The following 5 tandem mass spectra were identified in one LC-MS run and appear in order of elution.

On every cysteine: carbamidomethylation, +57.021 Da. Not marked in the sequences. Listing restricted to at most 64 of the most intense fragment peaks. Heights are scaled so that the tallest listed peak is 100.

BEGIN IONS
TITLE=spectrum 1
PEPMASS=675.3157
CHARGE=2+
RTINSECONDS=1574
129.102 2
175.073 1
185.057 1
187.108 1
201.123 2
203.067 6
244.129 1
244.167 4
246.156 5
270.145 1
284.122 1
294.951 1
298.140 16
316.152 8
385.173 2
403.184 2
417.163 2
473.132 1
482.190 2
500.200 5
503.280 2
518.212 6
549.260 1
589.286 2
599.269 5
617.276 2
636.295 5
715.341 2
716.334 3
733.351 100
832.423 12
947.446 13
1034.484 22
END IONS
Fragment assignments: {"246.16": "y(2) +AR", "549.26": "y(5) +SSE", "636.30": "y(6) +S", "733.35": "y(7) +P", "832.42": "y(8) +V", "947.45": "y(9) +D", "1034.48": "y(10) +S", "203.07": "b(2) +DS", "316.15": "b(3) +L", "403.18": "b(4) +S", "518.21": "b(5) +D", "617.28": "b(6) +V", "715.34": "y(7)-H2O", "716.33": "y(7)-NH3", "185.06": "b(2)-H2O", "298.14": "b(3)-H2O", "385.17": "b(4)-H2O", "500.20": "b(5)-H2O", "599.27": "b(6)-H2O", "175.07": "a(2)", "589.29": "a(6)", "201.12": "int SL"}
Best match: DSLSDVPSSSEAR - 0.99

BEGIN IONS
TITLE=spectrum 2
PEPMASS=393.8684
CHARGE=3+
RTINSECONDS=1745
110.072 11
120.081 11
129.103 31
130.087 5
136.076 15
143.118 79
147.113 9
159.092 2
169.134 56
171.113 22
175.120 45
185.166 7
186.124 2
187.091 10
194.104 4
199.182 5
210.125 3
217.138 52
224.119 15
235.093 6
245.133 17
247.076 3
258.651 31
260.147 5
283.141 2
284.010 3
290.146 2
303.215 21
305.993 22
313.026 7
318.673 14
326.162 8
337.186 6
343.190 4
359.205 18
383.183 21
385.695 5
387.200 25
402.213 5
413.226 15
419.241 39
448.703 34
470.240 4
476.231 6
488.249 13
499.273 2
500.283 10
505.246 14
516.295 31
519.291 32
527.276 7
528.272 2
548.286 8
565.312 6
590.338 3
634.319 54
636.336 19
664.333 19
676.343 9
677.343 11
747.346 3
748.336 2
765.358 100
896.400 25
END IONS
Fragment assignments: {"175.12": "y(1) +R", "303.22": "y(2) +K", "519.29": "y(4) +SE", "260.15": "y(4)^2", "634.32": "y(5) +D", "765.36": "y(6) +M", "383.18": "y(6)^2", "896.40": "y(7) +M", "448.70": "y(7)^2", "505.25": "y(8)^2 +L", "171.11": "b(2) +AV", "748.34": "b(7)", "747.35": "y(6)-H2O", "528.27": "b(5)-H2O", "143.12": "a(2)", "217.14": "int LM-CO", "245.13": "int LM", "247.08": "int MD"}
Best match: AVLMMDSEKR - 0.99

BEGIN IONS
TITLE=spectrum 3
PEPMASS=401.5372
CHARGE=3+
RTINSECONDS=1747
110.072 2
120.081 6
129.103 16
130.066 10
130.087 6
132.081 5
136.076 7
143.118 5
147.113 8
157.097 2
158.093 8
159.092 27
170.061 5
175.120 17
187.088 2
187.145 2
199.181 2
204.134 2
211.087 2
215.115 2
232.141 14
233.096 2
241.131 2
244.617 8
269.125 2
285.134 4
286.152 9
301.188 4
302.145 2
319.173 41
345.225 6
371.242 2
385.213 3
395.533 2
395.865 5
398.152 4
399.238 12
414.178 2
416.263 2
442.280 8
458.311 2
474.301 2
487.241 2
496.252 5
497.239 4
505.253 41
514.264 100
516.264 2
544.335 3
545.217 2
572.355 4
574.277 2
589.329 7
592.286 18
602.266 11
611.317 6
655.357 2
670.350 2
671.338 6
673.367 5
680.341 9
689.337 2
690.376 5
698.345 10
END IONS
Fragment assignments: {"175.12": "y(1) +R", "232.14": "y(2) +G", "319.17": "y(3) +S", "505.25": "y(4) +W", "592.29": "y(5) +S", "689.34": "y(6) +P", "286.15": "b(2) +RE", "399.24": "b(3) +L", "514.26": "b(4) +D", "611.32": "b(5) +P", "698.35": "b(6) +S", "158.09": "y(1)-NH3", "215.12": "y(2)-NH3", "302.15": "y(3)-NH3", "487.24": "y(4)-H2O", "244.62": "y(4)-NH3^2", "574.28": "y(5)-H2O", "269.13": "b(2)-NH3", "496.25": "b(4)-H2O", "497.24": "b(4)-NH3", "680.34": "b(6)-H2O", "371.24": "a(3)", "670.35": "a(6)", "395.53": "precursor-H2O^3", "395.87": "precursor-NH3^3", "159.09": "imm(W)"}
Best match: RELDPSWSGR - 0.99

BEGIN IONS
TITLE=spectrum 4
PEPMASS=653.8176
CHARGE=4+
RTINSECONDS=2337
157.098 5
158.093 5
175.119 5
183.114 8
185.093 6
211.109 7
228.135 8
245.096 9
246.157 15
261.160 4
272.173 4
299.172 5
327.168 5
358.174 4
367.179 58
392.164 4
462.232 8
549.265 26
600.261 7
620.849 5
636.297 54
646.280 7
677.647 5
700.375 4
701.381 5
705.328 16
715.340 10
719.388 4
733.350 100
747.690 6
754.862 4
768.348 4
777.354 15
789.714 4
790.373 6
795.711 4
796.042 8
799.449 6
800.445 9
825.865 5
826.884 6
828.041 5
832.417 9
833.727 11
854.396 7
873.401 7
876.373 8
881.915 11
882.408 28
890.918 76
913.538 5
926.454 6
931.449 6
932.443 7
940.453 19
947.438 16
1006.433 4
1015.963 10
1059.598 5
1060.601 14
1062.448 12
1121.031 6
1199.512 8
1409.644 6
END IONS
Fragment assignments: {"175.12": "y(1) +R", "246.16": "y(2) +A", "462.23": "y(4) +SE", "549.27": "y(5) +S", "636.30": "y(6) +S", "733.35": "y(7) +P", "367.18": "y(7)^2", "832.42": "y(8) +V", "947.44": "y(9) +D", "854.40": "y(16)^2", "1015.96": "y(18)^2 +HW", "677.65": "y(18)^3", "715.34": "y(19)^3 +I", "1121.03": "y(20)^2 +P", "747.69": "y(20)^3", "795.71": "y(22)^3 +GS", "833.73": "y(23)^3 +N", "228.14": "b(2) +LN", "719.39": "b(7)", "890.92": "b(16)^2", "940.45": "b(17)^2 +V", "158.09": "y(1)-NH3", "358.17": "y(3)-NH3", "211.11": "b(2)-NH3", "701.38": "b(7)-H2O", "881.92": "b(16)-H2O^2", "882.41": "b(16)-NH3^2", "931.45": "b(17)-H2O^2", "157.10": "int SP-CO", "185.09": "int SP", "796.04": "y(22)^3 M+1"}
Best match: LNGSPIHWSDRDSLSDVPSSSEAR - 0.99

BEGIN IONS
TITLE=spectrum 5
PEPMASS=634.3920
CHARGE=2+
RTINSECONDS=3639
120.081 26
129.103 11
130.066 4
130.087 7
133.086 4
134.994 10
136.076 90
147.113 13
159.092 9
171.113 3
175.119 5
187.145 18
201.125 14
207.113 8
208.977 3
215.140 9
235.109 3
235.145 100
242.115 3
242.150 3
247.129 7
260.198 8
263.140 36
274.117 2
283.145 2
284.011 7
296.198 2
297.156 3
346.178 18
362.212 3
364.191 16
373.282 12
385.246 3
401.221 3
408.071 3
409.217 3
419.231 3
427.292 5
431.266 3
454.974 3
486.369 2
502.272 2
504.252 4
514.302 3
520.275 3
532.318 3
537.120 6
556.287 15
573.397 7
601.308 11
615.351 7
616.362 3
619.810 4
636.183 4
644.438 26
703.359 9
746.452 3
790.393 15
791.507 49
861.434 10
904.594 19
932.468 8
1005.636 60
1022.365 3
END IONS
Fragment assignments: {"147.11": "y(1) +K", "260.20": "y(2) +L", "373.28": "y(3) +I", "486.37": "y(4) +I", "573.40": "y(5) +S", "644.44": "y(6) +A", "791.51": "y(7) +F", "904.59": "y(8) +L", "1005.64": "y(9) +T", "263.14": "b(2) +YV", "364.19": "b(3) +T", "129.10": "y(1)-H2O", "130.09": "y(1)-NH3", "346.18": "b(3)-H2O", "235.15": "a(2)", "187.15": "int TL-CO", "201.13": "int VT", "215.14": "int TL", "362.21": "int TLF", "385.25": "int ASII", "419.23": "int LFAS", "427.29": "int SIIL", "120.08": "imm(F)", "136.08": "imm(Y)"}
Best match: YVTLFASIILK - 0.99

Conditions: Derived from Homo sapiens. The digestion used trypsin. Precursors were fragmented using HCD.